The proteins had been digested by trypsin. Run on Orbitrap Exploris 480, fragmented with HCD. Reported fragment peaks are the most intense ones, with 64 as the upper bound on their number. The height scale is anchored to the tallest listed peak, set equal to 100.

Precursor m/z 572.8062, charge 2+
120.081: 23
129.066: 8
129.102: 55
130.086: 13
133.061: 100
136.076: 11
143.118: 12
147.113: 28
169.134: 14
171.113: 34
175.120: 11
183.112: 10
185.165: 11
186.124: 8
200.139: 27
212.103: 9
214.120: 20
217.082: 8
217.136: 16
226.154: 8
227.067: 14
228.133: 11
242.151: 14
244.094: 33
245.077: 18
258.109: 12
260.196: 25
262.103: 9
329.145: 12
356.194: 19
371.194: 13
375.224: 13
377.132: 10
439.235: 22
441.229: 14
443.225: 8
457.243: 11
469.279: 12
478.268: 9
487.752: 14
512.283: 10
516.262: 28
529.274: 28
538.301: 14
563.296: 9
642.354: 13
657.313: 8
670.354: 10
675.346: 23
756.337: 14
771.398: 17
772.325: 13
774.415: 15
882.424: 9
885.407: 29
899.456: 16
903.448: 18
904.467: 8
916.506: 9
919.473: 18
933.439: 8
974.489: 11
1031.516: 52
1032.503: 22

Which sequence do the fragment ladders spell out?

Precursor m/z = 572.8062, charge = 2+, neutral mass = 1143.598 Da.

y ladder, starting at 19.018 for water plus a proton, read from the C-terminus:
y1 147.113: +128.095 = K
y2 260.196: +113.083 = L/I
y3 375.224: +115.028 = maybe D
y4 512.283: +137.059 = H
y5 675.346: +163.063 = Y
y6 774.415: +99.069 = V
y8 974.489: +200.074 = a gap that fits A + E (order open)
y9 1031.516: +57.027 = G
MH+ minus the last y ion: 113.09 = L/I

b ladder, starting at 1.007 for a proton, read from the N-terminus:
b2 171.113: +170.106 = a gap that fits A + V, or G + L/I (order open)
b3 242.151: +71.038 = A
b4 371.194: +129.043 = E
b(n) 885.407: +514.213 = an open gap
Final b -> MH+ less water: 241.19 = a gap that fits K + L/I (order open)

Sequence with mass gaps: LGAEVYH[115.028]LK. Any L could be I.

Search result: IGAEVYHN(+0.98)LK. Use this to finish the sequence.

N(+0.98) weighs 115.027, for the gap of 115.028.
Peptide mass: 1143.592 Da (calculated).

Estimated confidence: 0.99
Peak identities: 129.10 is y1-H2O | 130.09 is y1-NH3 | 136.08 is imm(Y) | 143.12 is a2 | 147.11 is y1 | 171.11 is b2 | 242.15 is b3 | 258.11 is int(GAE) | 260.20 is y2 | 371.19 is b4 | 375.22 is y3 | 443.23 is y7-H2O++ | 487.75 is y8++ | 512.28 is y4 | 516.26 is y9++ | 675.35 is y5 | 774.42 is y6 | 885.41 is b8 | 974.49 is y8 | 1031.52 is y9